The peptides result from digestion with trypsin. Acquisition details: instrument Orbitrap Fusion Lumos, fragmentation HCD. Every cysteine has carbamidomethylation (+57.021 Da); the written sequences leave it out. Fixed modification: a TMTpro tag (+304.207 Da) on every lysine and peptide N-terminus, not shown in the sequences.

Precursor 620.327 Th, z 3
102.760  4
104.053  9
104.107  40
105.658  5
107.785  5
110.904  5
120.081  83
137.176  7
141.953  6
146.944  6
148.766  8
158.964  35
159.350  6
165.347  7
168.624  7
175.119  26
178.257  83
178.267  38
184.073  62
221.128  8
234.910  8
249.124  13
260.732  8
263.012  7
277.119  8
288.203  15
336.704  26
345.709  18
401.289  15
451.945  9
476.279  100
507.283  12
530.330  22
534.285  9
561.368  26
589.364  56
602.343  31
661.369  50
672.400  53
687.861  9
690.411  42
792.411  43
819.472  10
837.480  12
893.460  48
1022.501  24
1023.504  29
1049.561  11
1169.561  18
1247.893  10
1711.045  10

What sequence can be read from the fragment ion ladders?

Since the precursor at m/z 620.327 has charge 3+, its neutral mass is 1857.959 Da.

y fragments, read from the C-terminus, starting with one water and one proton (19.018):
y1 175.119: +156.101 = R
y2 288.203: +113.084 = L/I
y3 401.289: +113.086 = L/I
y4 530.330: +129.041 = E
y5 661.369: +131.039 = M
y6 792.411: +131.042 = M
y7 893.460: +101.049 = T
y8 1022.501: +129.041 = E
y9 1169.561: +147.060 = F
Taking the last y ion from MH+ leaves 689.41 = a gap that this step does not resolve

For the b series, read from the N-terminus and start from a proton (1.007):
b2 476.279: +475.272 = possibly G + N, after taking off the terminal +304.21 (order not shown)
b3 589.364: +113.085 = L/I
b4 690.411: +101.047 = T
b5 837.480: +147.069 = F

So far the sequence reads {475.272}LTFETMMELLR, with masses in place of the unread parts. Mass does not tell L from I, so L stands for either.

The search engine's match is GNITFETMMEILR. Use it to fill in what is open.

Gap 475.272 -> [+304.2071]-GN (475.272)
Total: 1857.965 Da calculated, 1857.959 Da from the precursor.

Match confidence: fairly high
Annotation: 476.279 b2, 120.081 imm(F), 589.364 b3, 672.400 b4-H2O, 661.369 y5, 893.460 y7, 792.411 y6, 690.411 b4, 1023.504 y8 iso1, 175.119 y1, 561.368 a3, 1022.501 y8, 530.330 y4, 1169.561 y9, 401.289 y3, 288.203 y2, 249.124 internal TF, 837.480 b5, 1049.561 b7-H2O, 819.472 b5-H2O, 104.053 imm(M), 221.128 internal TF-CO, 277.119 internal FE